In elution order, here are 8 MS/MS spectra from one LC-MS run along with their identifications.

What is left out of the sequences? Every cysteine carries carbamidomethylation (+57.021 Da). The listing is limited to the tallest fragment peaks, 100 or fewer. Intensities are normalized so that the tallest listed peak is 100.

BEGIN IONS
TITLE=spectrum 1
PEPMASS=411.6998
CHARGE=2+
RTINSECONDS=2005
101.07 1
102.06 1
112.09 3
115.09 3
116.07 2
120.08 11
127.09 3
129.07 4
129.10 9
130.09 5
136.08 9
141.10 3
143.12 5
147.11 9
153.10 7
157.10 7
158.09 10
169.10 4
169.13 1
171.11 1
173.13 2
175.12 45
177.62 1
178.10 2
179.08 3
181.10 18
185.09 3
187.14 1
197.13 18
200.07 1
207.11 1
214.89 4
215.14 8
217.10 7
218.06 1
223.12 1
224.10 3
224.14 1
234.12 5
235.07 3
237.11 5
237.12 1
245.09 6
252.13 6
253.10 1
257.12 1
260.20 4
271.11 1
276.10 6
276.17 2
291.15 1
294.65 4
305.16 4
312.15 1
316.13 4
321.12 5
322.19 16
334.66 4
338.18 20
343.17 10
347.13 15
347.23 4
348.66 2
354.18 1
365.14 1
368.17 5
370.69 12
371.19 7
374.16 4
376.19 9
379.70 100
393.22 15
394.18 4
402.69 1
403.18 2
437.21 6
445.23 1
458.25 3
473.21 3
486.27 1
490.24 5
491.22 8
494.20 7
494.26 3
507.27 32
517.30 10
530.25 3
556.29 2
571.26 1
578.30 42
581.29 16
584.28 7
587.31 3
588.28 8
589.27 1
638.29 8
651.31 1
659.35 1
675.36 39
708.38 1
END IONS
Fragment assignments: 175.12: y1 | 322.19: y2 | 393.22: y3 | 507.27: y4 | 578.30: y5 | 675.36: y6 | 338.18: y6++ | 245.09: b2 | 316.13: b3 | 158.09: y1-NH3 | 305.16: y2-NH3 | 376.19: y3-NH3 | 490.24: y4-NH3 | 181.10: b2-CH4SO | 252.13: b3-CH4SO | 437.21: b5-CH4SO | 584.28: b6-CH4SO | 217.10: a2 | 379.70: p-CH4SO++ | 402.69: p-H2O++ | 403.18: p-NH3++ | 257.12: int ANA | 354.18: int PANA | 112.09: imm(R-NH3) | 120.08: imm(F)
Best hit: M(ox)PANAFR (prob. 0.99)

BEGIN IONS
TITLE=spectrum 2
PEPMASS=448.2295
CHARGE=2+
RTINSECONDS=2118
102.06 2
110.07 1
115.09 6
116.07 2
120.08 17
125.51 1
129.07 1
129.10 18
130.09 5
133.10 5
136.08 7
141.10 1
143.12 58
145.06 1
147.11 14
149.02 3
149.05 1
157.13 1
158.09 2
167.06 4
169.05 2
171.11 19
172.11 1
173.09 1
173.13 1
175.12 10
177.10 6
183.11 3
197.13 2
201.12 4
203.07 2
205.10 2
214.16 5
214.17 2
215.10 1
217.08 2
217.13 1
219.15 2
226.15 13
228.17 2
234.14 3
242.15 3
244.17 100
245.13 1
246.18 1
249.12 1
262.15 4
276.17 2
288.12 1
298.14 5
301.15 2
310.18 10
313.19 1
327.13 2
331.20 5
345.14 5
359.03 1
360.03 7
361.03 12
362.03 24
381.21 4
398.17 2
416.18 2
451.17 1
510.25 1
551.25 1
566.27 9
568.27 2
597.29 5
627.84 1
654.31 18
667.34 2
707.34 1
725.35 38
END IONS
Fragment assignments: 147.11: y1 | 310.18: y2 | 381.21: y3 | 510.25: y4 | 597.29: y5 | 654.31: y6 | 725.35: y7 | 171.11: b2 | 242.15: b3 | 129.10: y1-H2O | 130.09: y1-NH3 | 707.34: y7-H2O | 568.27: b7-H2O | 143.12: a2 | 288.12: int SEA | 345.14: int AGSE | 102.06: imm(E) | 136.08: imm(Y)
Best hit: GLAGSEAYK (prob. 0.99)

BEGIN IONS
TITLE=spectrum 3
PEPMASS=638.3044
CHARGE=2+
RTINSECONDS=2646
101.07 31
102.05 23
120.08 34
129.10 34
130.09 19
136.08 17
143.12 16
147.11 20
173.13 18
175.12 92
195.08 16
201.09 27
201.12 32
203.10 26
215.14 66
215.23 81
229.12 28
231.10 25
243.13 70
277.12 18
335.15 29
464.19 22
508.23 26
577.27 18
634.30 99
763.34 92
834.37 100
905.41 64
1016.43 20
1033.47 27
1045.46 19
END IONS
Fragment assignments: 175.12: y1 | 335.15: y2 | 464.19: y3 | 577.27: y4 | 634.30: y5 | 763.34: y6 | 834.37: y7 | 905.41: y8 | 1033.47: y9 | 243.13: b2 | 1016.43: y9-NH3 | 508.23: y9-H2O++ | 215.14: a2 | 201.09: int AE | 101.07: imm(Q) | 102.05: imm(E)
Best hit: IEQAAEGLECR (prob. 0.99)

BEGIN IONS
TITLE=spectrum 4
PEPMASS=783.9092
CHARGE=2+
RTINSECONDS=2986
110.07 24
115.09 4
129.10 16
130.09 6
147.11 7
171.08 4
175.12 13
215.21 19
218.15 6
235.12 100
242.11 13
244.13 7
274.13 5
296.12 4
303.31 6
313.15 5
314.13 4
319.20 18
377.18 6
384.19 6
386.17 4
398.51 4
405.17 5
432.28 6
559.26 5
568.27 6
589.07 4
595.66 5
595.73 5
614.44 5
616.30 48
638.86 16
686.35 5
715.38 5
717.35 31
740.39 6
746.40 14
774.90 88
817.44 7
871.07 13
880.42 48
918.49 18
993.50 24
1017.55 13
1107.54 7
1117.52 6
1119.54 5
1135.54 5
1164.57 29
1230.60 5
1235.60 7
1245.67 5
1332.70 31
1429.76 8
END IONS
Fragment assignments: 147.11: y1 | 218.15: y2 | 319.20: y3 | 432.28: y4 | 746.40: y7 | 817.44: y8 | 918.49: y9 | 1017.55: y10 | 1245.67: y12 | 1332.70: y13 | 1429.76: y14 | 715.38: y14++ | 235.12: b2 | 1135.54: b11 | 568.27: b11++ | 129.10: y1-H2O | 130.09: y1-NH3 | 1117.52: b11-H2O | 559.26: b11-H2O++ | 1230.60: b12-H2O | 616.30: b12-NH3++ | 1107.54: a11 | 774.90: p-H2O++ | 296.12: int PSE-H2O | 314.13: int PSE | 386.17: int AGQE | 110.07: imm(H)
Best hit: HPSEVVTAGQEITAK (prob. 0.99)

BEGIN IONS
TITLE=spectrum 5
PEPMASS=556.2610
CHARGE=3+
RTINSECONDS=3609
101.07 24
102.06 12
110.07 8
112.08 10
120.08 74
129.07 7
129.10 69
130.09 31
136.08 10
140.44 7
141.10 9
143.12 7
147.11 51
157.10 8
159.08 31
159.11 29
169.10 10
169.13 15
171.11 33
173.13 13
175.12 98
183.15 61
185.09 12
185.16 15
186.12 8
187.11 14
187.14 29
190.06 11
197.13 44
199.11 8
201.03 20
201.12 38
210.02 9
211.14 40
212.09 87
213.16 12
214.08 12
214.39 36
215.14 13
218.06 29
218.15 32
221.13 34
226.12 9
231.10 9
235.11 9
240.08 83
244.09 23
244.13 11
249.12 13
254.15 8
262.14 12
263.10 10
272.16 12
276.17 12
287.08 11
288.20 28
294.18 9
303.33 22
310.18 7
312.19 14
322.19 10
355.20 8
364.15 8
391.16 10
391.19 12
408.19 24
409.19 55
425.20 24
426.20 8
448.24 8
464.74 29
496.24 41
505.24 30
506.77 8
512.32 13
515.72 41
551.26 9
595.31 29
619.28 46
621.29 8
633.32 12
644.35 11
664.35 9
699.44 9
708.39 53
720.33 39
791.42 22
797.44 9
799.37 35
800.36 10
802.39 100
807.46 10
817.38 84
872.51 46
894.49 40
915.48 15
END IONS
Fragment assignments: 175.12: y1 | 391.19: y3 | 505.24: y4 | 619.28: y5 | 720.33: y6 | 817.38: y7 | 409.19: y7++ | 159.08: b2 | 272.16: b3 | 799.37: y7-H2O | 254.15: b3-H2O | 355.20: b4-H2O | 364.15: int TFD | 391.16: int FDQ | 101.07: imm(Q) | 120.08: imm(F)
Best hit: TGLTFDQSPTNNTDR (prob. 0.99)

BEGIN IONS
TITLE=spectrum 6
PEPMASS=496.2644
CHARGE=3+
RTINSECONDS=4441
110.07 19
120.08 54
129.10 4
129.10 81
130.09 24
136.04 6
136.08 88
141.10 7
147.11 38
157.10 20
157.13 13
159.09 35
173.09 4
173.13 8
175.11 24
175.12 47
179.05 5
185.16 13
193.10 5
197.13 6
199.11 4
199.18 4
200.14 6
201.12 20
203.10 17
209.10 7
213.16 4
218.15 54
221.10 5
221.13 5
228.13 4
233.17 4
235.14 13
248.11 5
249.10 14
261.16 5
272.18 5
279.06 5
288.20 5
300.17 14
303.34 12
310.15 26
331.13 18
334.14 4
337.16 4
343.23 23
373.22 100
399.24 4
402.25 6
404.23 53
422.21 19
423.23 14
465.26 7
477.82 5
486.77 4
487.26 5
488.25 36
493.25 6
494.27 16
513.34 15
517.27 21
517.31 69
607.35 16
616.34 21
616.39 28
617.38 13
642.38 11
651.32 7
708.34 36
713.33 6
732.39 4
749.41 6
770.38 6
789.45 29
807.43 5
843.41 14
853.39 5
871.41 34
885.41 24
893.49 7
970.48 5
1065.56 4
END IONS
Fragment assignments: 147.11: y1 | 218.15: y2 | 404.23: y3 | 517.31: y4 | 893.49: y8 | 1065.56: y10 | 157.10: b2 | 493.25: b5 | 651.32: b7 | 708.34: b8 | 871.41: b9 | 970.48: b10 | 130.09: y1-NH3 | 200.14: y2-H2O | 201.12: y2-NH3 | 853.39: b9-H2O | 129.10: a2 | 465.26: a5 | 843.41: a9 | 173.09: int AT | 185.16: int VL-CO | 209.10: int HA | 213.16: int VL | 228.13: int VQ | 272.18: int LW-CO | 300.17: int LW | 310.15: int HAT | 337.16: int QHA | 399.24: int VLW | 110.07: imm(H) | 136.08: imm(Y) | 159.09: imm(W)
Best hit: GVQHATGGYVLWAK (prob. 0.99)

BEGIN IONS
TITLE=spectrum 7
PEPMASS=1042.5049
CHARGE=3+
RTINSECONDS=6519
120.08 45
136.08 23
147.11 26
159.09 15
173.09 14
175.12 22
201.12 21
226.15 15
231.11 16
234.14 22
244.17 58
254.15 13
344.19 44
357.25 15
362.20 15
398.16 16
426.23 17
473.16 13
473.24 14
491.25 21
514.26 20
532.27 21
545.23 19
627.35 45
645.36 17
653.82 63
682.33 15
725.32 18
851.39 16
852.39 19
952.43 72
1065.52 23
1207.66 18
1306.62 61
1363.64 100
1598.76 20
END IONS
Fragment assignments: 147.11: y1 | 234.14: y2 | 491.25: y4 | 851.39: y7 | 952.43: y8 | 1065.52: y9 | 1306.62: y12 | 653.82: y12++ | 1363.64: y13 | 682.33: y13++ | 362.20: b3 | 173.09: y3-NH3++ | 473.24: y4-H2O | 852.39: y16-NH3++ | 231.11: b2-H2O | 344.19: b3-H2O | 532.27: b5-H2O | 645.36: b6-H2O | 201.12: int LS | 398.16: int PAND | 545.23: int PANDF | 120.08: imm(F)
Best hit: FTLSTLPANDFPTVEEGPGSLTCSLEQSK (prob. 0.90)

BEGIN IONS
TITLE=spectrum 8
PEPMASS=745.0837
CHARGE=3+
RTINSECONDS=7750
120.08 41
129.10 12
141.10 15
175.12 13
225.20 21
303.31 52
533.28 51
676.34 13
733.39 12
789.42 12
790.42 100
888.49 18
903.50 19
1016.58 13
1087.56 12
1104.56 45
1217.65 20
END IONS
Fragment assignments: 175.12: y1 | 533.28: y5 | 733.39: y7 | 790.42: y8 | 903.50: y9 | 1016.58: y10 | 676.34: b7 | 789.42: b8 | 888.49: b9 | 1104.56: b11 | 1217.65: b12 | 120.08: imm(F)
Best hit: (pyro)-QLGHSGLLVSEIILGTVPFGGR (prob. 0.90)

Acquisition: The proteins had been digested by trypsin. MS/MS acquired on Q Exactive HF.